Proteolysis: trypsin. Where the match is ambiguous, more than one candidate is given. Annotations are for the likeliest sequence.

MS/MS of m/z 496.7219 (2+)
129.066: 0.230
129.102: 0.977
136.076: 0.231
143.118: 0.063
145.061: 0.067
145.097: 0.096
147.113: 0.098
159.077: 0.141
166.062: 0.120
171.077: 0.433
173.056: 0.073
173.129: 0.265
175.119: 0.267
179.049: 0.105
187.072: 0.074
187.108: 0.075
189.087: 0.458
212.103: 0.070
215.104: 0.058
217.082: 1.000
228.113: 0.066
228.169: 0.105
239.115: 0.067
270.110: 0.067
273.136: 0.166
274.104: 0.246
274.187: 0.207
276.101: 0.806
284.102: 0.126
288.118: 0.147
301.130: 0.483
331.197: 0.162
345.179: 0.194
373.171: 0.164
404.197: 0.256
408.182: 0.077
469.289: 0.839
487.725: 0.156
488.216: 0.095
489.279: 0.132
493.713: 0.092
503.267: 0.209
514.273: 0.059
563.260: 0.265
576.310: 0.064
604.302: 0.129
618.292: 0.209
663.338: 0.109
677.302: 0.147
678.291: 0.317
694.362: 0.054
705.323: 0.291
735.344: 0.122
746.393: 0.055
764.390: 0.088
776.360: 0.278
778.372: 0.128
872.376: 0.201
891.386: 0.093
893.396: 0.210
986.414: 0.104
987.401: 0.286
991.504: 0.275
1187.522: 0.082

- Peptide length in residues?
  9 amino acid residues.

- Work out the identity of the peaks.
  y1 = 179.049; a2 = 189.087; b2 = 217.082; b3-H2O = 270.110; DAS internal = 274.104; y2 = 276.101; b3 = 288.118; ASDV internal = 373.171; y3 = 404.197; y4 = 503.267; y5 = 618.292; y6 = 705.323; y7 = 776.360; y8 = 891.386

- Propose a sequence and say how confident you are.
  TDASDVKPC[Carbamidomethyl] - 0.99

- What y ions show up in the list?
  y1, y2, y3, y4, y5, y6, y7 and y8.

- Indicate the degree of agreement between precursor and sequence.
  The computed m/z is 496.7213; the error is therefore +1.2 ppm.